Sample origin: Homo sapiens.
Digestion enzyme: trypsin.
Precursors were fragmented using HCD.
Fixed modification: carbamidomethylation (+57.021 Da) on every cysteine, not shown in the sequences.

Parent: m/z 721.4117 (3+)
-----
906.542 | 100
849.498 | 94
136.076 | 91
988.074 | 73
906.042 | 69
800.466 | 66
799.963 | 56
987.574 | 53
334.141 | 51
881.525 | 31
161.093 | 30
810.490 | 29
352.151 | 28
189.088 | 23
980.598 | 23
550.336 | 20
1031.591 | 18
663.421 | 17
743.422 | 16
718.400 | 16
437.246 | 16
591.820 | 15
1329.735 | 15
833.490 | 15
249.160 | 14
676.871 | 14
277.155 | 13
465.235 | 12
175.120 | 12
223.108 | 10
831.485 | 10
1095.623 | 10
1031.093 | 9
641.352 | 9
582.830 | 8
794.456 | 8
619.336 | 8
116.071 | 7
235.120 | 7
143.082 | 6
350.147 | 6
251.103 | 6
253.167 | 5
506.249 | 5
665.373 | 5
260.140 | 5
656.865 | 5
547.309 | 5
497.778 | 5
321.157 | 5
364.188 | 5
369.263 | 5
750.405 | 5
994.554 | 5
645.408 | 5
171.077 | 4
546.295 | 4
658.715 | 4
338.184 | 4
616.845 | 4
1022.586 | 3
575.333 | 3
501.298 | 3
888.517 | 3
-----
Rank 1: TSYLVLRPHDVAFLLVYR
Confidence in the match: confident, 99%
Formula: C103H160N26O25
Calculated monoisotopic mass: 2161.2048 Da
Mass error: +3.9 ppm
Explained intensity: 90%
Cleavages seen: 16 of 17
Source protein: Disintegrin and metalloproteinase domain-containing protein 2 (ADAM2, Q99965)
Protein positions: 255-272
Organism: Homo sapiens
Residues whose order the peaks leave open: L15-V16
Explained peaks: immonium Y 136.076, a2 161.093, b2-H2O 171.077, y1 175.120, b2 189.088, int SY-CO 223.108, int PH 235.120, int YL-CO 249.160, int SY 251.103, int YL 277.155, y2-NH3 321.157, b3-H2O 334.141, y2 338.184, int PHD 350.147, b3 352.151, int SYL 364.188, int VLR 369.263, b4 465.235, int RPHD 506.249, b5-H2O 546.295, y4 550.336, b10++ 591.820, y10++ 616.845, b11++ 641.352, y16+++ 658.715, y5 663.421, y11++ 665.373, b12++ 676.871, y12++ 743.422, b13++ 750.405, y13++ 799.963, y13++ M+1 800.466, y6 810.490, b7 833.490, y14++ 849.498, y7 881.525, y15++ 906.042, y15++ M+1 906.542, y8 980.598, y16++ 987.574, y16++ M+1 988.074, b17++ 994.554, y17++ 1031.093, y17++ M+1 1031.591, y9 1095.623, y11 1329.735